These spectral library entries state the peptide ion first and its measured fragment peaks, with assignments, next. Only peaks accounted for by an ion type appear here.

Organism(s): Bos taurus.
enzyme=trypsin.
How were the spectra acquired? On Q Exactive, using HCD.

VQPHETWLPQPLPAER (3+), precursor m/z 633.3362
159.091,"6" immonium W
175.119,"11" y1
228.133,"9" b2
375.199,"4" y3
454.253,"13" y8++
472.251,"24" y4
591.291,"4" b5
682.387,"100" y6
764.371,"14" internal-PHETWL
860.409,"7" b7-H2O
878.415,"12" b7
907.501,"24" y8
973.482,"8" b8-H2O
991.503,"24" b8
Chance of being right: 99%